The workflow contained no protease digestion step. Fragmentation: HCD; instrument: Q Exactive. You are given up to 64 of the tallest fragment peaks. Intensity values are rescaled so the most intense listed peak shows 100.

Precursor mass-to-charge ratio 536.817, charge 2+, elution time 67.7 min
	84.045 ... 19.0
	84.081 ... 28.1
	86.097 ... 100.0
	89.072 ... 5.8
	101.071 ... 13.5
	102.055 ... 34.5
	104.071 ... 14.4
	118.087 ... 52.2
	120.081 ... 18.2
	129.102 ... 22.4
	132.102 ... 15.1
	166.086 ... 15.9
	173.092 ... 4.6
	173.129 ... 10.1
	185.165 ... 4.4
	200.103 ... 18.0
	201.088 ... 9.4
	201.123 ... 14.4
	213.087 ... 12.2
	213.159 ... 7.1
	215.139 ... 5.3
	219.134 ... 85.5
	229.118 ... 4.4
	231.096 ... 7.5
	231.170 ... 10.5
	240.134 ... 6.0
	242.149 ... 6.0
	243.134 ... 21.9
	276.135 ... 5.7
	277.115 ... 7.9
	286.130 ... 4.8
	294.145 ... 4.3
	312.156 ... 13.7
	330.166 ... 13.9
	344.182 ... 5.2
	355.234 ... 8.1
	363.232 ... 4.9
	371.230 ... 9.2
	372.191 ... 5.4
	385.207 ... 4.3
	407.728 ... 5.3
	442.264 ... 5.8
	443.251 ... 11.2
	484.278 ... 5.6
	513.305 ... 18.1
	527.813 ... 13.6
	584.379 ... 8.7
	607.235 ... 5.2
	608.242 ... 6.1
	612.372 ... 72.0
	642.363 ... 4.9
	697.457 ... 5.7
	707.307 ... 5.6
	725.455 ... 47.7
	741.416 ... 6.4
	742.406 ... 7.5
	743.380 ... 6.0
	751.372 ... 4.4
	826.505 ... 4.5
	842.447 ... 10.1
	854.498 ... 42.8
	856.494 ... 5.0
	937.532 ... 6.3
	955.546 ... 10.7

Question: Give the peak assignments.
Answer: 118.087: y1 | 219.134: y2 | 371.230: b3 | 442.264: b4 | 513.305: b5 | 612.372: b6 | 725.455: b7 | 363.232: b7^2 | 854.498: b8 | 955.546: b9 | 201.123: y2-H2O | 330.166: y3-H2O | 443.251: y4-H2O | 240.134: b2-H2O | 937.532: b9-H2O | 584.379: a6 | 697.457: a7 | 826.505: a8 | 527.813: p-H2O^2 | 185.165: internal VI-CO | 213.087: internal ET-H2O | 213.159: internal VI | 215.139: internal EI-CO | 231.096: internal ET | 242.149: internal AAV | 243.134: internal EI | 344.182: internal IET | 355.234: internal IAAV | 385.207: internal EIAA | 84.045: imm E-H2O | 84.081: imm K-NH3 | 86.097: imm L/I | 102.055: imm E

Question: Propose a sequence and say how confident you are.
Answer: KEIAAVIETV, probability 99%

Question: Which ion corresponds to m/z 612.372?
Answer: The peak at m/z 612.372 belongs to b6, i.e. the first 6 residues (KEIAAV), charge 1+.

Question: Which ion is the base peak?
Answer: At m/z 86.097 the ion is imm L/I, which denotes the immonium ion of leucine or isoleucine.

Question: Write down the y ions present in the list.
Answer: y1 and y2.

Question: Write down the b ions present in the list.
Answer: b3, b4, b5, b6, b7, b8 and b9.